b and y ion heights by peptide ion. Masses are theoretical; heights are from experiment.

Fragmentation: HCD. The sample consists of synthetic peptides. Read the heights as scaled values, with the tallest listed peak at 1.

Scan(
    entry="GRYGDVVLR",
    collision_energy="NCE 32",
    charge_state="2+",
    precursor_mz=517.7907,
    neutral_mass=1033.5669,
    mass=[175.119,214.130,288.203,324.659,387.271,486.340,549.242,601.367,648.310,658.388,747.378,821.452,860.462],
    ab=[1.00,0.13,0.13,0.04,0.10,0.48,0.61,0.05,0.29,0.38,0.50,0.55,0.32],
    ion=["y1","b2","y2","b6++","y3","y4","b5","y5","b6","y6","b7","y7","b8"]
)

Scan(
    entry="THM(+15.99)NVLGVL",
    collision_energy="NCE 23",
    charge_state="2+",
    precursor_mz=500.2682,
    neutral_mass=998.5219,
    mass=[132.102,231.170,288.192,300.134,356.676,385.187,386.149,401.276,434.721,500.344,599.261,712.345,769.366,868.435],
    ab=[0.35,0.12,0.08,0.03,0.03,0.28,0.01,0.06,0.34,0.23,0.19,0.32,1.00,0.53],
    ion=["y1","y2","y3","b5++","b6++","b7++","b3","y4","b8++","y5","b5","b6","b7","b8"]
)

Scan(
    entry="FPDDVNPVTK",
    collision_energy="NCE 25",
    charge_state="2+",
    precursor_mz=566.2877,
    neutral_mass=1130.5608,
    mass=[147.113,245.128,248.160,347.229,360.155,386.714,444.227,444.282,475.182,492.753,558.325,574.251,657.393,688.294,772.420,785.346,884.415,887.447,984.500],
    ab=[0.03,0.08,0.07,0.01,0.02,0.01,0.01,0.05,0.03,1.00,0.05,0.02,0.04,0.04,0.05,0.01,0.03,0.22,0.07],
    ion=["y1","b2","y2","y3","b3","y7++","y8++","y4","b4","y9++","y5","b5","y6","b6","y7","b7","b8","y8","y9"]
)

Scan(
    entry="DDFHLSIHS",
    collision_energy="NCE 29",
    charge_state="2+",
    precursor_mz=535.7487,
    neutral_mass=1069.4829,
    mass=[106.050,231.061,243.109,347.188,356.193,378.130,420.722,443.225,478.235,483.227,515.188,556.309,628.273,693.368,715.305,828.389,840.436,965.448],
    ab=[0.09,0.18,0.68,0.61,0.10,0.03,1.00,0.46,0.25,1.00,0.53,0.62,0.33,0.41,0.29,0.25,0.08,0.02],
    ion=["y1","b2","y2","y6++","y3","b3","y7++","y4","y8++","b8++","b4","y5","b5","y6","b6","b7","y7","b8"]
)